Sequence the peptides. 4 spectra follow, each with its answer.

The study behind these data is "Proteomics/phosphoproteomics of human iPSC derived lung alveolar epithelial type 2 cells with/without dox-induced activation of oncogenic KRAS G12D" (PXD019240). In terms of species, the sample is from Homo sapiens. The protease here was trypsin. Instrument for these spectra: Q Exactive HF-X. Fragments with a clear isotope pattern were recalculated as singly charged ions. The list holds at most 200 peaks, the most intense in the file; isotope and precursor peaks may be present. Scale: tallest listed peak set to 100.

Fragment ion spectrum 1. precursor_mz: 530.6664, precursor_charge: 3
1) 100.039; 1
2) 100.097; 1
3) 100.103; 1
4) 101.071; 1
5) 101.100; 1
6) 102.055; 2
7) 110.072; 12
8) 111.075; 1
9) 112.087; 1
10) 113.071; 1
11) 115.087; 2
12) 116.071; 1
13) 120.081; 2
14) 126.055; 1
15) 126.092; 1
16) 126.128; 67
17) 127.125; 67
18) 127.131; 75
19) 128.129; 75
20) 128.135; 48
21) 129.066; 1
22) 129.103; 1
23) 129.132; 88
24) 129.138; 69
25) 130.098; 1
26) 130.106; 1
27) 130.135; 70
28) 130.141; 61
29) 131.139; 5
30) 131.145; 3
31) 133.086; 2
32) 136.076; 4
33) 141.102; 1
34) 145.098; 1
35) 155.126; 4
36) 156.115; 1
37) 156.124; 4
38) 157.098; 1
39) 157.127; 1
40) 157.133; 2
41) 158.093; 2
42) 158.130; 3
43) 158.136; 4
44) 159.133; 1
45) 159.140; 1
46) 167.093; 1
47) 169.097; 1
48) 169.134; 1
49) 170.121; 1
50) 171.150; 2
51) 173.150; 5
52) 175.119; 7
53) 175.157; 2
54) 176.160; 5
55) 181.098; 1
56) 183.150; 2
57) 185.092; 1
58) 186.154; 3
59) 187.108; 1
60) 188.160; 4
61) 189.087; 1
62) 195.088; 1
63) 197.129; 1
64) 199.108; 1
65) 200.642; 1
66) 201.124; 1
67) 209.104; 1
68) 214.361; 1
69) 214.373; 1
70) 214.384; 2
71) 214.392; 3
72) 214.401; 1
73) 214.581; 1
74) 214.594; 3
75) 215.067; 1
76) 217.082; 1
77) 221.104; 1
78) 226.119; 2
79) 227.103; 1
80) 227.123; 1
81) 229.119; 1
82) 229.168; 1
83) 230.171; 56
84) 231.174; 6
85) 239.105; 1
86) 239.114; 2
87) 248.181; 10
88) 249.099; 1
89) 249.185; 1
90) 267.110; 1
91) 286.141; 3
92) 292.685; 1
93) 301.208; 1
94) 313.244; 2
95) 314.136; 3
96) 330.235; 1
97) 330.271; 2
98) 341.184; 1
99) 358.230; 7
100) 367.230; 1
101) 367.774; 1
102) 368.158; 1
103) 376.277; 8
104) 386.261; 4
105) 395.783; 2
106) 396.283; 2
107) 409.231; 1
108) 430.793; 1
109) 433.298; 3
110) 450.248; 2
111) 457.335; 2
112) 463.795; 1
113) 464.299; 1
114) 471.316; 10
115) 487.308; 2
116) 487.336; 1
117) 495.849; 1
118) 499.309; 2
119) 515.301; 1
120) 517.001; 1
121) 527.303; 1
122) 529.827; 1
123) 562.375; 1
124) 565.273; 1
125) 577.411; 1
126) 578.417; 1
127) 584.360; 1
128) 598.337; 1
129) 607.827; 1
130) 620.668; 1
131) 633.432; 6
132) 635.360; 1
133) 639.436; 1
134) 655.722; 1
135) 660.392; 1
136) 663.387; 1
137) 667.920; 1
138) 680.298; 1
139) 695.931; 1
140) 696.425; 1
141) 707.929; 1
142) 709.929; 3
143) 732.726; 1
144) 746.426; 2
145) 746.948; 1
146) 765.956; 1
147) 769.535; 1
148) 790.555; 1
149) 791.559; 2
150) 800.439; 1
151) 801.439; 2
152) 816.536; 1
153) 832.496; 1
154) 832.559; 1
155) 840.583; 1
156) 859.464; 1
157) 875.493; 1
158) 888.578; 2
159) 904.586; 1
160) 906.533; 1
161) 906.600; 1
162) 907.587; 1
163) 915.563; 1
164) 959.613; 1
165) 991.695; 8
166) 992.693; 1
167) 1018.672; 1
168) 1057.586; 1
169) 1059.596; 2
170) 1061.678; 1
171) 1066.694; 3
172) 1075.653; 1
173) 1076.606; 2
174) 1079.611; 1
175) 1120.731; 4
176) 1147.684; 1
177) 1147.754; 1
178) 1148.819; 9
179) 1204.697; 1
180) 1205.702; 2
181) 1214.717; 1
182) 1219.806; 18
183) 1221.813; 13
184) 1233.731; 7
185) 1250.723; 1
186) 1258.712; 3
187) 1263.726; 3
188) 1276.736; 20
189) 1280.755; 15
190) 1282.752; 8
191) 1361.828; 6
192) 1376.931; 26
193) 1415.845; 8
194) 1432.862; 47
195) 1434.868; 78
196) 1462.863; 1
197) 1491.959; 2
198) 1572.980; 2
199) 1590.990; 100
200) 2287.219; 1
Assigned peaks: b1+ 100.039, Imm-E 102.055, reporter 126.128, reporter 127.125, reporter 127.131, reporter 128.129, reporter 128.135, reporter 129.132, reporter 129.138, reporter 130.135, reporter 130.141, reporter 131.139, reporter 131.145, b2+ 215.067, tag ion 230.171, tag ion iso1 231.174, a3+ 286.141, b3+ 314.136, y1+ 376.277, y3++ 395.783, y3+ 790.555, b5+ 800.439, b7+ 1214.717
Peptide call: [Acetyl]-GDVEK[TMT6plex]GK[TMT6plex]K[TMT6plex] (fairly confident)

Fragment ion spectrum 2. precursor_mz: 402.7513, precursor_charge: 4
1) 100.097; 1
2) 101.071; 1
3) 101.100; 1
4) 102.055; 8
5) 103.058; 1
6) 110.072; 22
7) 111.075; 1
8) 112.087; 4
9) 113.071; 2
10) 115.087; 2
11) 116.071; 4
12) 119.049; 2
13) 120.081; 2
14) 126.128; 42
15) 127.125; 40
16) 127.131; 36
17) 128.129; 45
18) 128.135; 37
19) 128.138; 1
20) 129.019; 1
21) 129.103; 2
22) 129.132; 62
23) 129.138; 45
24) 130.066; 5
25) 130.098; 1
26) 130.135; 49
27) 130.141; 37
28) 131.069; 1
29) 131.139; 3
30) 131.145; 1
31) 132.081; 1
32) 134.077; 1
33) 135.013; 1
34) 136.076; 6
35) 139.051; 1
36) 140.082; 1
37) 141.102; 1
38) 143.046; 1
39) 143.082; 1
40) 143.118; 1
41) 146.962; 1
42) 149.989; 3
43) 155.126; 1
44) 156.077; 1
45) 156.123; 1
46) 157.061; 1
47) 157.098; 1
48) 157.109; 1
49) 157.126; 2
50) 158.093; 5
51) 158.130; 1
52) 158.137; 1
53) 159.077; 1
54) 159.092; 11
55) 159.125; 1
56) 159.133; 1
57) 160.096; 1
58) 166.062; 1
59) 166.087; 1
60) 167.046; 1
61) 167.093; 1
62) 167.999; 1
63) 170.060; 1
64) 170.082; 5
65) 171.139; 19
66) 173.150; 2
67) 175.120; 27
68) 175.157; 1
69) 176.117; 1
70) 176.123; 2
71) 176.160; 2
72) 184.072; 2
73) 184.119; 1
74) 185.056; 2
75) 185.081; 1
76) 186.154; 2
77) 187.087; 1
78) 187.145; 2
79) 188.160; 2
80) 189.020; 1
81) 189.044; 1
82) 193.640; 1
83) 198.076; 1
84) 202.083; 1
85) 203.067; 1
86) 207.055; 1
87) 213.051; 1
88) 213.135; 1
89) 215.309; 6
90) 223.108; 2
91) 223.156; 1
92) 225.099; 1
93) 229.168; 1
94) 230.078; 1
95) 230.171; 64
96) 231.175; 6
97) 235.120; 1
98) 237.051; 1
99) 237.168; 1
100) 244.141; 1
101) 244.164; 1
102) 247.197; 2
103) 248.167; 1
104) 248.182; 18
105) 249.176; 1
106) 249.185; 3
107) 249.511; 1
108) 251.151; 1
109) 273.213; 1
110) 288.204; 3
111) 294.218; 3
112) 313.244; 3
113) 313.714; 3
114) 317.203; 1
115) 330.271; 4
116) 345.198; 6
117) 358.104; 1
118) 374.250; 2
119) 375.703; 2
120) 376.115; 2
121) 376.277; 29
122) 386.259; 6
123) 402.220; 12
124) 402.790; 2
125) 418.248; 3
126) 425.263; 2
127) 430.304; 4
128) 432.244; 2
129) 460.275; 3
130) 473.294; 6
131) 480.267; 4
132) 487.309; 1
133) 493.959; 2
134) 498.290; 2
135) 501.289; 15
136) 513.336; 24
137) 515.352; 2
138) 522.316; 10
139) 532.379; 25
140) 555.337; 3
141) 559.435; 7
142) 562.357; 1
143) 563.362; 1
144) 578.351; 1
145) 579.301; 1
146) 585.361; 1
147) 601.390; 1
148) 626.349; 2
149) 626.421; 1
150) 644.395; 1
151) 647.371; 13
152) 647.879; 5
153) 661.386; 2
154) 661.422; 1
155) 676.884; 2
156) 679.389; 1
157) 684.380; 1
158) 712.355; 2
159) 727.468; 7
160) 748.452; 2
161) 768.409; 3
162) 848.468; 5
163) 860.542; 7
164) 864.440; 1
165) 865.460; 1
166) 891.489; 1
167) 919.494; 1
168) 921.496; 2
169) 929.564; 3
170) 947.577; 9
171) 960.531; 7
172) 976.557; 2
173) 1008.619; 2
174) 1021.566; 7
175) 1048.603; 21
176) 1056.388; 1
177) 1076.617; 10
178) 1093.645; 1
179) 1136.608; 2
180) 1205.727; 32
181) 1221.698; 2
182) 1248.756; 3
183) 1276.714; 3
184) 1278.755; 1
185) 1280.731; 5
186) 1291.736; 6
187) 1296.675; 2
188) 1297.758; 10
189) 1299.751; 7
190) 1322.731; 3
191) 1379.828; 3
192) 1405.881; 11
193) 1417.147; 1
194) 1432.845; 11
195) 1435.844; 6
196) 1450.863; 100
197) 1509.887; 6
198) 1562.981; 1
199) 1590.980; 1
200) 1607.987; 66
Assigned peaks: Imm-E 102.055, Imm-E iso1 103.058, Imm-R-NH3 112.087, reporter 126.128, reporter 127.125, reporter 127.131, reporter 128.129, reporter 128.135, reporter 128.138, reporter 129.132, reporter 129.138, reporter 130.135, reporter 130.141, reporter 131.139, reporter 131.145, y1-H2O+ 157.109, y1-NH3+ 158.093, Imm-W 159.092, Imm-W iso1 160.096, y1+ 175.120, y1+ iso1 176.123, tag ion 230.171, tag ion iso1 231.175, b1++ 294.218, y5++ 418.248, y2-NH3+ 515.352, y2+ 532.379, a1+ 559.435, y3-NH3+ 644.395, y3+ 661.422, y4+ 748.452, b3+ 860.542, b4-H2O+ 929.564, b4+ 947.577, y6+ 1021.566, b5+ 1076.617, precursor+ 1607.987
Peptide call: [TMT6plex]-K[TMT6plex]WSSEK[TMT6plex]R (confident)

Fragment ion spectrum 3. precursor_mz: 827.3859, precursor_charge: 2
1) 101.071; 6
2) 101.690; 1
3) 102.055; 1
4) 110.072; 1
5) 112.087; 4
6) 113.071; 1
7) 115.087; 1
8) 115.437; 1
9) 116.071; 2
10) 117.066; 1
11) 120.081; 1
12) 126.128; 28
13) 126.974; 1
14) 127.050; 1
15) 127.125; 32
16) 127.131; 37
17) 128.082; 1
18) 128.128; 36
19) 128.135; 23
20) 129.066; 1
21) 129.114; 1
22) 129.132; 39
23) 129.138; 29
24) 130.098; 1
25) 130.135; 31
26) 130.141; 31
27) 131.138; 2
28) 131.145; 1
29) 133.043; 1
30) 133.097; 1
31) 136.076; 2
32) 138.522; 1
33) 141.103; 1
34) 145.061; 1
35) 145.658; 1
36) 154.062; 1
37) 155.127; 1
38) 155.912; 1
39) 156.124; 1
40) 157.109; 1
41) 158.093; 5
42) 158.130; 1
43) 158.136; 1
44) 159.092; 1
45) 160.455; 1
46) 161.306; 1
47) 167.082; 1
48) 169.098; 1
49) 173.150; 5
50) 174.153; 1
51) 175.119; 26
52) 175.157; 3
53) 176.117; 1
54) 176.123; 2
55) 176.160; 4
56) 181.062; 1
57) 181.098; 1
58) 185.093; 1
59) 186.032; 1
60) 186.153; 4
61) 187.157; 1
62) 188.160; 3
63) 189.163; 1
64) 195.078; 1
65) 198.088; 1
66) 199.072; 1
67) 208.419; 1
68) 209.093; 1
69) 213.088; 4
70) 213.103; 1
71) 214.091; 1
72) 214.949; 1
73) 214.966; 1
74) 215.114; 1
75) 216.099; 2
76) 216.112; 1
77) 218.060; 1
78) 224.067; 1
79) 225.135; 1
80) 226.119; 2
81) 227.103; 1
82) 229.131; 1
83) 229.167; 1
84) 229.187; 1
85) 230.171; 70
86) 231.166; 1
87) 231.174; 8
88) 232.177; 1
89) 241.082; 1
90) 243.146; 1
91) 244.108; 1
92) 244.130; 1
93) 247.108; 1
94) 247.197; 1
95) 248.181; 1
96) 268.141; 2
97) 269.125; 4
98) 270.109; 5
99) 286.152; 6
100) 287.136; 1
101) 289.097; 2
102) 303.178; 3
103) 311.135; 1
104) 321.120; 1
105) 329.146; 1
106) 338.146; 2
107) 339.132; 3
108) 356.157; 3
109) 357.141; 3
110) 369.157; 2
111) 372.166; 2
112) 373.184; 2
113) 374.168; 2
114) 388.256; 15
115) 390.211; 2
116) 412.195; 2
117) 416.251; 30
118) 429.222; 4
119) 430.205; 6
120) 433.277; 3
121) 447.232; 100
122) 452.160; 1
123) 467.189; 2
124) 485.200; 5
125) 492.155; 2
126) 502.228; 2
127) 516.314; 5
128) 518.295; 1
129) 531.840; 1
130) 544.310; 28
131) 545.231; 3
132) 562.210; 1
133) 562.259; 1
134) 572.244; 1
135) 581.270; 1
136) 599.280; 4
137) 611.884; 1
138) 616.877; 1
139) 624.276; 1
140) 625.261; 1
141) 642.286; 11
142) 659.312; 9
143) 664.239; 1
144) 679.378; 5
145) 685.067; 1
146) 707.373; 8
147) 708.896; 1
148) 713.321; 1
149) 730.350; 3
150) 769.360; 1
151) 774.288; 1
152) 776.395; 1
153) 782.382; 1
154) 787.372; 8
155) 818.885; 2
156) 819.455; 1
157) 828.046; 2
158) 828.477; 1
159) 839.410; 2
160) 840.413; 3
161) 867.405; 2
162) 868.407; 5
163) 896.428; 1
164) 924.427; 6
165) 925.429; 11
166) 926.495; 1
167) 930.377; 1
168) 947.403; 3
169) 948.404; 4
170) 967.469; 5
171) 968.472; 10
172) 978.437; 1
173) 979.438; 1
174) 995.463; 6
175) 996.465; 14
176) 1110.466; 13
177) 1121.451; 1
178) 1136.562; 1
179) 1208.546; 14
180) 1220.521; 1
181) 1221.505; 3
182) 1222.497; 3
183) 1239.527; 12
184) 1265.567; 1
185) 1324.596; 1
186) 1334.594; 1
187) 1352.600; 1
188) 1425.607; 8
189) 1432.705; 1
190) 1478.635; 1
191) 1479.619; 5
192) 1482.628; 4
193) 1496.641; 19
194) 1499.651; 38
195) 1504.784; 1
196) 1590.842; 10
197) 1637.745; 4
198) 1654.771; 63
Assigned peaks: Imm-Q 101.071, Imm-R-NH3 112.087, int GS-CO 117.066, reporter 126.128, int GS-H2O 127.050, reporter 127.125, reporter 127.131, reporter 128.128, reporter 128.135, int GA 129.066, Imm-R 129.114, reporter 129.132, reporter 129.138, reporter 130.135, reporter 130.141, reporter 131.138, reporter 131.145, Imm-C(cam) 133.043, Imm-Y 136.076, int AP-CO 141.103, int GS 145.061, y1-H2O+ 157.109, y1-NH3+ 158.093, Imm-W 159.092, int AP 169.098, y1+ 175.119, y1+ iso1 176.123, int PD-CO 185.093, int SQ-H2O 198.088, int PD 213.088, int PD iso1 214.091, int SQ 216.099, int C[Carbamidomethyl]G 218.060, int GAP 226.119, tag ion 230.171, tag ion iso1 231.174, tag ion iso2 232.177, int PDG 270.109, y2-NH3+ 286.152, int C[Carbamidomethyl]GA 289.097, y2+ 303.178, int PDGS 357.141, y3-NH3+ 373.184, a1+ 388.256, y3+ 390.211, b1+ 416.251, y4-H2O+ 429.222, y4-NH3+ 430.205, y4+ 447.232, int QYC[Carbamidomethyl] 452.160, int PDGSQ 485.200, a2+ 516.314, b2+ 544.310, y5-NH3+ 545.231, y5+ 562.259, y6-NH3+ 642.286, y6+ 659.312, a3+ 679.378, b3+ 707.373, y7-NH3+ 713.321, y7+ 730.350, y8-H2O+ 769.360, y8+ 787.372, a4+ 839.410, b4+ 867.405, a5+ 896.428, b5+ 924.427, y9-NH3+ 930.377, y9+ 947.403, a6+ 967.469, b6-NH3+ 978.437, b6-NH3+ iso1 979.438, b6+ 995.463, y10+ 1110.466, y11-H2O+ 1220.521, y11-NH3+ 1221.505
Peptide call: [TMT6plex]-WQYC[Carbamidomethyl]GAPDGSQR (confident)

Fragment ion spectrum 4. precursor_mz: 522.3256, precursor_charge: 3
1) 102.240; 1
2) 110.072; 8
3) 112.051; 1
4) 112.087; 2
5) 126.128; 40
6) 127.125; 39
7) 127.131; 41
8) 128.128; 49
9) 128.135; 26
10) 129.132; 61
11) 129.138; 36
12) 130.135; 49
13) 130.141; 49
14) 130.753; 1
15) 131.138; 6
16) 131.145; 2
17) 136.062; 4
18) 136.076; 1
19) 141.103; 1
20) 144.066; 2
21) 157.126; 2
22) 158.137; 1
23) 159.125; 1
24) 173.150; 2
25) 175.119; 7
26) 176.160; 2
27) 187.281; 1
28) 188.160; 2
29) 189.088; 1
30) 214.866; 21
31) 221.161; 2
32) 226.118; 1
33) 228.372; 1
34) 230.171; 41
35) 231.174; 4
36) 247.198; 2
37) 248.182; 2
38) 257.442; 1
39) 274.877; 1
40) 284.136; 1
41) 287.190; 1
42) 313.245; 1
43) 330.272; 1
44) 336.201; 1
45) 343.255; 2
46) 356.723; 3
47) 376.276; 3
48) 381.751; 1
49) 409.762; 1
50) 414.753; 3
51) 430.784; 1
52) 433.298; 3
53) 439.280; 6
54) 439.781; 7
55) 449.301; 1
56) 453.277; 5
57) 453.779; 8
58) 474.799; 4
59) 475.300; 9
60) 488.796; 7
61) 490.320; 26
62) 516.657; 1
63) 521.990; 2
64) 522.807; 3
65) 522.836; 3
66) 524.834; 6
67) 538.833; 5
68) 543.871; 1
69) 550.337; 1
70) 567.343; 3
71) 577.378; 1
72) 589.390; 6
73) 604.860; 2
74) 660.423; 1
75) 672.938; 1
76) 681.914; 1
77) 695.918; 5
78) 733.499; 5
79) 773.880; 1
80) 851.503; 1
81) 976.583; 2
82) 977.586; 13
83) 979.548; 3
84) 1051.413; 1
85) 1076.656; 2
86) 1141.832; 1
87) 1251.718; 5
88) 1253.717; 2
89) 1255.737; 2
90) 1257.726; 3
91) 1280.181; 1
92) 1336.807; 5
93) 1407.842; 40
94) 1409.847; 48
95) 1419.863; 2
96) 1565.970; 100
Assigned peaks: reporter 126.128, reporter 127.125, reporter 127.131, reporter 128.128, reporter 128.135, reporter 129.132, reporter 129.138, reporter 130.135, reporter 130.141, reporter 131.138, reporter 131.145, tag ion 230.171, tag ion iso1 231.174, y1+ 376.276, b4++ 409.762, y2+ 433.298, b5++ 453.277, b6++ 488.796, y3+ 490.320, y4+ 589.390, y5+ 660.423, a3+ 733.499, b6+ 976.583
Peptide call: [TMT6plex]-K[TMT6plex]SSGSAVGGK[TMT6plex] (fairly confident)